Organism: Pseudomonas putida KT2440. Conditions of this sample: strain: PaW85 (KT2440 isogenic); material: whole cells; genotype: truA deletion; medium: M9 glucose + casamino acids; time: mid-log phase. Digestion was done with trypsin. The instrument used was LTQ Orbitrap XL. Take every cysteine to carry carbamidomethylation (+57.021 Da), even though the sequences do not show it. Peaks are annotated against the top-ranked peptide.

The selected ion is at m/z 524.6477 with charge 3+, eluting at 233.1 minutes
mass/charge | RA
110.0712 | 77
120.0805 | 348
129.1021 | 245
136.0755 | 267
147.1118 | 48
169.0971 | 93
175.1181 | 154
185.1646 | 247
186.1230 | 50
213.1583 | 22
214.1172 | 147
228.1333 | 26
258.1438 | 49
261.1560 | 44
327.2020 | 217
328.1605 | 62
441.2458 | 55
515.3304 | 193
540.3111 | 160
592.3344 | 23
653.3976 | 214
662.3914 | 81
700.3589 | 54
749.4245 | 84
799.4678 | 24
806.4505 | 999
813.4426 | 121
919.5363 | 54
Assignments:
- 120.0805: immonium F
- 175.1181: y(1)
- 185.1646: a(2)
- 186.1230: internal NV-CO
- 213.1583: b(2)
- 214.1172: internal NV
- 228.1333: internal IN
- 258.1438: internal IGS
- 327.2020: b(3)
- 328.1605: internal NVN
- 441.2458: internal INVN
- 515.3304: y(4)
- 540.3111: b(5)
- 653.3976: b(6)
- 662.3914: y(5)
- 749.4245: y(6)
- 806.4505: y(7)
- 919.5363: y(8)
Interpretation: VINVNLIGSFNLLR
Match confidence: likely, 70%
Could also be: VINVNLLGSFNLLR (unlikely, 30%)
The sequence fits with Ile and with Leu.